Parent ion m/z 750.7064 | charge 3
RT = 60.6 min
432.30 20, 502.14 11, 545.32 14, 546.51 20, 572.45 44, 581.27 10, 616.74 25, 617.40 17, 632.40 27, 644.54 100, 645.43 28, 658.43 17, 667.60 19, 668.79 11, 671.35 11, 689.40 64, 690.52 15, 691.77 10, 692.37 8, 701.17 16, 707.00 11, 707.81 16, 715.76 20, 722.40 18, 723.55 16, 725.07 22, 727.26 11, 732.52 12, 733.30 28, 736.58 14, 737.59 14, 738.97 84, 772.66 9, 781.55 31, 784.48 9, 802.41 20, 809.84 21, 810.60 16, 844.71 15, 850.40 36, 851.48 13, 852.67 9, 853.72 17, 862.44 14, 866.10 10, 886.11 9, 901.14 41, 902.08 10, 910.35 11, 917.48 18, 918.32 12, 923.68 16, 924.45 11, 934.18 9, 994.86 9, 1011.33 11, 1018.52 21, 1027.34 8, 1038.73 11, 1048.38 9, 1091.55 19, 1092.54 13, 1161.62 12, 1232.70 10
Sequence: M[Oxidation]PSAVGYQPTLATDLGSLQER [firm, 99%]
Molecular formula: C96H156N26O34S
Monoisotopic mass: 2249.0998 Da
Mass error: -1.1 ppm
Explained intensity: 47%
Cleavages seen: 11 of 20
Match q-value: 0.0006
Species: Butyrivibrio fibrisolvens
Order taken from the database: M1-Y7, P9-L11, Q19-E20
Annotation: 432.30 (y3); 545.32 (y4); 572.45 (b11-H2O^2); 581.27 (b11^2); 616.74 (b12^2); 632.40 (y5); 667.60 (b13^2); 671.35 (y6-H2O); 689.40 (y6); 690.52 (y6 iso1); 701.17 (y13^2); 722.40 (b7); 725.07 (b14^2); 781.55 (b15^2); 784.48 (y7-H2O); 802.41 (y7); 809.84 (b16^2); 850.40 (b8); 851.48 (b8 iso1); 853.72 (b17^2); 901.14 (b18-H2O^2); 917.48 (y8); 918.32 (y8 iso1); 1018.52 (y9); 1038.73 (b20^2); 1161.62 (b11); 1232.70 (b12)

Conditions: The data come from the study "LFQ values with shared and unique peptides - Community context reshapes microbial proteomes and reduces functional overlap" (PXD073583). Cell pellets sonicated, proteins separated by SDS-PAGE with in-gel digestion, or S-Trap plus basic pH reversed-phase fractionation for pairwise pellets; supernatants enriched with StrataClean beads then gel. C18 nanoLC, CID data-dependent MS/MS on LTQ Orbitrap, Velos Pro or Elite. Sample details: medium: YCFA medium. enzyme=trypsin. For these spectra the fragmentation method was CID. The fragment scans are low resolution (about ±0.5 m/z).